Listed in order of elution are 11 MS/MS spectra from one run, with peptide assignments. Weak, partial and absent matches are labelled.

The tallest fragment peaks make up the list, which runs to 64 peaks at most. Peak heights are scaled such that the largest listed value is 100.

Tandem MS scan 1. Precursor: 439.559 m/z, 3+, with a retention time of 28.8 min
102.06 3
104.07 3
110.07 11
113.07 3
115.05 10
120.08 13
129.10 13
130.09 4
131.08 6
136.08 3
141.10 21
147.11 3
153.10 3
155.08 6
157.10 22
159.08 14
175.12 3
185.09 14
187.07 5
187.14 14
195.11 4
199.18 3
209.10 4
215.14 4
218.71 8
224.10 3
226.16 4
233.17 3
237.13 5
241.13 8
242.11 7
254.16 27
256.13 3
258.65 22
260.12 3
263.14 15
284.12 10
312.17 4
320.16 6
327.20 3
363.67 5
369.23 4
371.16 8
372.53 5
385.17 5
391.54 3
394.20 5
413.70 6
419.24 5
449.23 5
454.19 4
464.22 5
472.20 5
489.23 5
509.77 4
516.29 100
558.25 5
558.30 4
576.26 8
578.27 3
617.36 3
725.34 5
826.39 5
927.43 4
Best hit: SPGETSK(+114.04)PRPF 99%
Fragment ions:
263.14  y2
419.24  y3
516.29  y4
258.65  y4 2+
185.09  b2
242.11  b3
371.16  b4
472.20  b5
224.10  b3-H2O
454.19  b5-H2O
157.10  a2
155.08  internal PG
159.08  internal GE-CO
187.07  internal GE
254.16  internal PR
284.12  internal PGE
385.17  internal PGET
102.06  immonium E
120.08  immonium F

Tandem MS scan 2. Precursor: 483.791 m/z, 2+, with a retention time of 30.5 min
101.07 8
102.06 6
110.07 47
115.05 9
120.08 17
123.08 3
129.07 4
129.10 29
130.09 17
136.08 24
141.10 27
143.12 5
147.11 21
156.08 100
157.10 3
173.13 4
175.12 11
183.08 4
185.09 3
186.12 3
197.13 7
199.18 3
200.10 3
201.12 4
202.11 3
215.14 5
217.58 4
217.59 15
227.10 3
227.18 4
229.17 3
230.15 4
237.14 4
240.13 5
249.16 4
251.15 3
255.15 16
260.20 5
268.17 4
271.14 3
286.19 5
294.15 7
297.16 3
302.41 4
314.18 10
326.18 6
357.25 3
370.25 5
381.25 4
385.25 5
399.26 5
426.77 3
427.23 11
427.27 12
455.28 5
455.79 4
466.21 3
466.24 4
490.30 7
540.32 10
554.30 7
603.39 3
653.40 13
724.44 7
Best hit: K(+114.04)AILTAVH 99%
Fragment ions:
156.08  y1
255.15  y2
326.18  y3
427.23  y4
540.32  y5
653.40  y6
724.44  y7
314.18  b2
427.27  b3
237.14  y2-H2O
297.16  b2-NH3
286.19  a2
197.13  internal LT-H2O
199.18  internal IL-CO
215.14  internal LT
227.18  internal IL
385.25  internal LTAV
399.26  internal AILT
110.07  immonium H

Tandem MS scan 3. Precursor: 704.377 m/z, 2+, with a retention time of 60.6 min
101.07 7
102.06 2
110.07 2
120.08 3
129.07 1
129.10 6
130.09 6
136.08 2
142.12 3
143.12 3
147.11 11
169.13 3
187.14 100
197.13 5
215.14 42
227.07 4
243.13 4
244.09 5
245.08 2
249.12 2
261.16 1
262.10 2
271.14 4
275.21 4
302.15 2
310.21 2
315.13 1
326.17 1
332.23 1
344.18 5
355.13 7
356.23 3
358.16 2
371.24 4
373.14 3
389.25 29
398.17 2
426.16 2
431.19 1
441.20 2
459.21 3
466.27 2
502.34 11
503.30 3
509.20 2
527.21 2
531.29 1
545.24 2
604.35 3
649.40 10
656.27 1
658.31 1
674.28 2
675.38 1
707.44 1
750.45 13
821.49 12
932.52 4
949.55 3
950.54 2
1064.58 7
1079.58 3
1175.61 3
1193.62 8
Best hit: TLEDQATFIK(+114.04)K 99%
Fragment ions:
147.11  y1
389.25  y2
502.34  y3
649.40  y4
750.45  y5
821.49  y6
949.55  y7
1064.58  y8
1193.62  y9
215.14  b2
344.18  b3
459.21  b4
658.31  b6
129.10  y1-H2O
130.09  y1-NH3
371.24  y2-H2O
932.52  y7-NH3
466.27  y7-H2O 2+
1175.61  y9-H2O
197.13  b2-H2O
326.17  b3-H2O
441.20  b4-H2O
187.14  a2
227.07  internal ED-H2O
243.13  internal LE
244.09  internal DQ
245.08  internal ED
249.12  internal TF
315.13  internal DQA
355.13  internal EDQ-H2O
356.23  internal IK(+114.04)
358.16  internal LED
373.14  internal EDQ
503.30  internal FIK(+114.04)
604.35  internal TFIK(+114.04)
101.07  immonium Q
102.06  immonium E
120.08  immonium F

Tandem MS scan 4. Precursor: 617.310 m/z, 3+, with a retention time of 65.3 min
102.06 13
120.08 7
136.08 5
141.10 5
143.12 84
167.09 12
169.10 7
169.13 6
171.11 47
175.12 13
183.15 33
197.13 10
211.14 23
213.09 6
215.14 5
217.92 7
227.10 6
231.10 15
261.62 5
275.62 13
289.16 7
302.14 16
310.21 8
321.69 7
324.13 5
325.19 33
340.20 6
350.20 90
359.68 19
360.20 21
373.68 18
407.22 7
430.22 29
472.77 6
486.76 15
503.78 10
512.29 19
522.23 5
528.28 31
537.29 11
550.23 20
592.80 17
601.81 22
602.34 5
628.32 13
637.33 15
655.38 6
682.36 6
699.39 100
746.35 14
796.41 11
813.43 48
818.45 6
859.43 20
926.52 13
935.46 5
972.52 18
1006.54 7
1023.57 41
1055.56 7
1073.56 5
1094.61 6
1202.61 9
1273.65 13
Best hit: TAWDGSKLITEPAEIM(+15.99)A at M+1 50%
Fragment ions:
746.35  b7
373.68  b7 2+
859.43  b8
430.22  b8 2+
972.52  b9
486.76  b9 2+
1073.56  b10
537.29  b10 2+
1202.61  b11
601.81  b11 2+
1055.56  b10-H2O
528.28  b10-H2O 2+
592.80  b11-H2O 2+
102.06  immonium E

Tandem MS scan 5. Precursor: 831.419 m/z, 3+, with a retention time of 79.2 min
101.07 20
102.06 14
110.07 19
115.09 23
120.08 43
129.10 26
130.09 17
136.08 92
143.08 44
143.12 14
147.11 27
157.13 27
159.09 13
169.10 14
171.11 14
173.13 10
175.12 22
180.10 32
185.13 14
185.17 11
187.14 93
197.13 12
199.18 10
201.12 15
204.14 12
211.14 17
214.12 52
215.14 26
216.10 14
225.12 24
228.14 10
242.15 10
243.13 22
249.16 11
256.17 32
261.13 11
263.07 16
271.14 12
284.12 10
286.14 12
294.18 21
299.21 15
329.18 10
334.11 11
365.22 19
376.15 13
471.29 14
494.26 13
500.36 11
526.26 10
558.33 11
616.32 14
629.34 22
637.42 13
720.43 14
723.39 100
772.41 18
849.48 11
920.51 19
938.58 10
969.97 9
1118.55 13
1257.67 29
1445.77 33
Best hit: AALM(+15.99)DASQLEPGEK(+114.04)AELLEAFK at M+1 90%
Fragment ions:
147.11  y1
294.18  y2
365.22  y3
494.26  y4
720.43  y6
849.48  y7
920.51  y8
1445.77  y12
723.39  y12 2+
1118.55  y19 2+
143.08  b2
256.17  b3
129.10  y1-H2O
130.09  y1-NH3
115.09  a2
284.12  internal EPG
329.18  internal SQL
334.11  internal M(+15.99)DA
376.15  internal LM(+15.99)D
526.26  internal PGEK(+114.04)
101.07  immonium Q
102.06  immonium E
120.08  immonium F

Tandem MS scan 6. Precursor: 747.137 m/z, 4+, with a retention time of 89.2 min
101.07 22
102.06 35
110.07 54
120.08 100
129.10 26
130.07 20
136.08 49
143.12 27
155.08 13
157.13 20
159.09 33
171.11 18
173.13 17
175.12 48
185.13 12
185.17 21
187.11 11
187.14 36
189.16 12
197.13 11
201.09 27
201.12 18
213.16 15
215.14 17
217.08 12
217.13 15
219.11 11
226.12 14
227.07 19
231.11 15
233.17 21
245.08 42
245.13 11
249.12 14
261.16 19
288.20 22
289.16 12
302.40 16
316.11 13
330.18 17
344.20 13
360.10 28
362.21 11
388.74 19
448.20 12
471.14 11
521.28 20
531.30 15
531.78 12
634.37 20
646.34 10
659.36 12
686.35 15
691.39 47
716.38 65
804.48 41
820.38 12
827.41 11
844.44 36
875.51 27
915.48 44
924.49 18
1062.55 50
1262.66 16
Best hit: ALAHQLGLAEDEDVLFTVFAQGQK(+114.04)NR at M+1 99%
Fragment ions:
175.12  y1
289.16  y2
531.30  y3
659.36  y4
330.18  y4 2+
716.38  y5
844.44  y6
915.48  y7
1062.55  y8
531.78  y8 2+
1262.66  y10
185.13  b2
521.28  b5
634.37  b6
691.39  b7
804.48  b8
875.51  b9
827.41  y6-NH3
157.13  a2
143.12  internal LG-CO
171.11  internal LG
173.13  internal TV-CO
185.17  internal VL-CO
201.09  internal AE
201.12  internal TV
213.16  internal VL
217.08  internal ED-CO
219.11  internal FA
227.07  internal ED-H2O
231.11  internal FT-H2O
233.17  internal LF-CO
245.08  internal ED
249.12  internal FT
261.16  internal LF
316.11  internal AED
344.20  internal LFT-H2O
360.10  internal DED
362.21  internal LFT
101.07  immonium Q
102.06  immonium E
110.07  immonium H
120.08  immonium F

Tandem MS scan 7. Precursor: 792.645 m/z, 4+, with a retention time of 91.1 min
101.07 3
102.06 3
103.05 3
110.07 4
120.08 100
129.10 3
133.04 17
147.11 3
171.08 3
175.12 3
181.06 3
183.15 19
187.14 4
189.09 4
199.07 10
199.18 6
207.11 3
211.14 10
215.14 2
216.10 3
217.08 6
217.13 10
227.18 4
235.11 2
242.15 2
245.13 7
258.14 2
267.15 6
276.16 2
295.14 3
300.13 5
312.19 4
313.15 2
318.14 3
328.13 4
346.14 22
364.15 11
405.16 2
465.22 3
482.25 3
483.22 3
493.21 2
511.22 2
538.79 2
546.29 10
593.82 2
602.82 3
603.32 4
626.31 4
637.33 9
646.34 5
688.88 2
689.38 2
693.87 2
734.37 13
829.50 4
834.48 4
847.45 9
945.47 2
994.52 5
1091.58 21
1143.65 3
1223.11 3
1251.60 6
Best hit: ESFFPLTEGNLHTIQSLC(+57.02)PFLSK(+114.04)EEK at M+2 85% or ESFFPLTEGN(+0.98)LHTIQSLC(+57.02)PFLSK(+114.04)EEK at M+1 5%
Fragment ions for the first candidate:
147.11  y1
276.16  y2
734.37  y5
847.45  y6
994.52  y7
1091.58  y8
546.29  y8 2+
1251.60  y9
626.31  y9 2+
1223.11  y20 2+
217.08  b2
364.15  b3
511.22  b4
129.10  y1-H2O
258.14  y2-H2O
199.07  b2-H2O
346.14  b3-H2O
493.21  b4-H2O
102.06  a1
189.09  a2
483.22  a4
183.15  internal PL-CO
187.14  internal LT-CO
207.11  internal SF-CO
211.14  internal PL
215.14  internal LT
216.10  internal QS
217.13  internal FP-CO
235.11  internal SF
242.15  internal IQ
245.13  internal FP
267.15  internal FF-CO
295.14  internal FF
312.19  internal PLT
405.16  internal C(+57.02)PF
101.07  immonium Q
110.07  immonium H
120.08  immonium F
133.04  immonium C(cam)

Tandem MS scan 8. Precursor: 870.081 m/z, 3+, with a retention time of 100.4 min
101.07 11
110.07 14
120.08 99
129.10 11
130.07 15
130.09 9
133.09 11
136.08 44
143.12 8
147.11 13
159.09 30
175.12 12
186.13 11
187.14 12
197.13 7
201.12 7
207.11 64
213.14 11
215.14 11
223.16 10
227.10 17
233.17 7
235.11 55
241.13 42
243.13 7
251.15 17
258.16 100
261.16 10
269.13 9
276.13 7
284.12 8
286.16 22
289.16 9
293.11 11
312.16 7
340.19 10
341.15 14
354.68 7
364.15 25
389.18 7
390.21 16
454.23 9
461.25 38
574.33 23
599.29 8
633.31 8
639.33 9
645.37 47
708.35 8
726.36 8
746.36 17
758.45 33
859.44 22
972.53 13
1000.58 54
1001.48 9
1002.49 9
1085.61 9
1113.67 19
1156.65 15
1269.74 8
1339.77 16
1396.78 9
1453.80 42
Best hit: HLPYQSFQLFGFDFM(+15.99)VDEELK at M+2 60%
Fragment ions:
147.11  y1
633.31  y5
251.15  b2
639.33  b5
726.36  b6
1001.48  b8
129.10  y1-H2O
130.09  y1-NH3
708.35  b6-H2O
354.68  b6-H2O 2+
223.16  a2
389.18  internal PYQ
101.07  immonium Q
110.07  immonium H
120.08  immonium F
136.08  immonium Y
1002.49  b8 M+1

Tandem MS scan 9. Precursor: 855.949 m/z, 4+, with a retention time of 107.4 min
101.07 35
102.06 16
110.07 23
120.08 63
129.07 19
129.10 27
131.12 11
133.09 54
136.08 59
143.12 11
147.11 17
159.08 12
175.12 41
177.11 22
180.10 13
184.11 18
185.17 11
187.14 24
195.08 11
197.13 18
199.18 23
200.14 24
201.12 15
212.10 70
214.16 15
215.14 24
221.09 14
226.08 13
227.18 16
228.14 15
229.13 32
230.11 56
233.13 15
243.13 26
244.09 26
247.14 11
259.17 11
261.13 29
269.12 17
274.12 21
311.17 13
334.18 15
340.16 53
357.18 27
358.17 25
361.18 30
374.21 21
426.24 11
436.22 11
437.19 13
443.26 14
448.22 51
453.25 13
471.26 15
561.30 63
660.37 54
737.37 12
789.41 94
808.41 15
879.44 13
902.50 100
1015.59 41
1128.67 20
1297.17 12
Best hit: AGTQIENIEEDFRDGLK(+114.04)LM(+15.99)LLLEVISGER at M+2 90%
Fragment ions:
175.12  y1
361.18  y3
448.22  y4
561.30  y5
660.37  y6
789.41  y7
902.50  y8
1015.59  y9
1128.67  y10
129.07  b2
230.11  b3
358.17  b4
471.26  b5
212.10  b3-H2O
340.16  b4-H2O
453.25  b5-H2O
101.07  a2
443.26  a5
159.08  internal GT
199.18  internal LL-CO
200.14  internal NI-CO
201.12  internal IS
215.14  internal IE-CO
226.08  internal EN-H2O
227.18  internal LL
228.14  internal NI
233.13  internal LM(+15.99)-CO
243.13  internal IE
244.09  internal EN
261.13  internal LM(+15.99)
357.18  internal IEN
374.21  internal LM(+15.99)L
102.06  immonium E
120.08  immonium F

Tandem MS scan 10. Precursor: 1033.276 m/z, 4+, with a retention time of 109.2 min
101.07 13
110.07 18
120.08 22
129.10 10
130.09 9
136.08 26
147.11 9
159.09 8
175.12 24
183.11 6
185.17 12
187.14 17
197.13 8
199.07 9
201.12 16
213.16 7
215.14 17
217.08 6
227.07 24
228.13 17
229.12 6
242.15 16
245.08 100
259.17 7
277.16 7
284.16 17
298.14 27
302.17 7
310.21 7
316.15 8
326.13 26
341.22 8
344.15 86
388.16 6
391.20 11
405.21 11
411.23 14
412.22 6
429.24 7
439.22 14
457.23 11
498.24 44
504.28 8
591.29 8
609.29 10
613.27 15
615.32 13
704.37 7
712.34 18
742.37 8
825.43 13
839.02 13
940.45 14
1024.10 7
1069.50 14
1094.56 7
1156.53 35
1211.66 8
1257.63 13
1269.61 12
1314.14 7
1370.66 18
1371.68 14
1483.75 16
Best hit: EDVISTLQYLNLINYYK(+114.04)GQYILTLSEDIVDGHER at M+1 80%
Fragment ions:
175.12  y1
498.24  y4
613.27  y5
712.34  y6
825.43  y7
940.45  y8
1069.50  y9
1156.53  y10
1269.61  y11
1370.66  y12
1483.75  y13
742.37  y13 2+
1314.14  y21 2+
245.08  b2
344.15  b3
457.23  b4
227.07  b2-H2O
326.13  b3-H2O
439.22  b4-H2O
217.08  a2
316.15  a3
429.24  a4
183.11  internal IS-H2O
185.17  internal VI-CO
187.14  internal TL-CO
197.13  internal TL-H2O
201.12  internal IS
213.16  internal VI
215.14  internal TL
228.13  internal LN
229.12  internal DI
242.15  internal LQ
277.16  internal YL
284.16  internal IST-H2O
302.17  internal IST
341.22  internal LNL
391.20  internal YLN
405.21  internal LQY
504.28  internal YLNL
591.29  internal YK(+114.04)GQ
101.07  immonium Q
110.07  immonium H
136.08  immonium Y

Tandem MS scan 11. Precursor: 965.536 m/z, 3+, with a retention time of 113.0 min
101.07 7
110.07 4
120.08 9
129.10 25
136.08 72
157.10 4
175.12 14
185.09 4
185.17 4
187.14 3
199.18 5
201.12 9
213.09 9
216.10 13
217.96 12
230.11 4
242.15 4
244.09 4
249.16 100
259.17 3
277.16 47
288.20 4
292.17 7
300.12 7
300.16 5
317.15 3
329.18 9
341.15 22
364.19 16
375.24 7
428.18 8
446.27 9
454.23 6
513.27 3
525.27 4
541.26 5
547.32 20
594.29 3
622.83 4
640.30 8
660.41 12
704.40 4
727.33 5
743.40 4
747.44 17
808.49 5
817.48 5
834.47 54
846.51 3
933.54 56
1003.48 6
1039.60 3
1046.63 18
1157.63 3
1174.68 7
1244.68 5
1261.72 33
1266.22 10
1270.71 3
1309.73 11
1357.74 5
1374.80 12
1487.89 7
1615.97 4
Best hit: LGVEC(+57.02)PSHASINRLVVQVVSSITASLR at M+2 90%
Fragment ions:
175.12  y1
288.20  y2
375.24  y3
446.27  y4
547.32  y5
660.41  y6
747.44  y7
834.47  y8
933.54  y9
101.07  immonium Q
110.07  immonium H

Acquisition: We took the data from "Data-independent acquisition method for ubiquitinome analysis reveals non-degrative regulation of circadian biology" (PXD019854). The sample was taken from Homo sapiens. Lysis in SDC buffer, reduction/alkylation, trypsin/LysC digestion; basic reversed-phase fractionation into 96 fractions concatenated into pools; K-ε-GG antibody diGly enrichment; nanoLC (50 cm C18) on Q Exactive HF-X, DDA Top12 HCD for library. Sample conditions: strain: U2OS; material: cells; treatment: MG132 (proteasome inhibitor); dose: 10 µM; time: 4 h; medium: DMEM with 10% fetal bovine serum; extract: diGly (K-ε-GG) antibody enrichment; fraction: pool P2. Protein digestion was performed with trypsin. Fragmentation: HCD.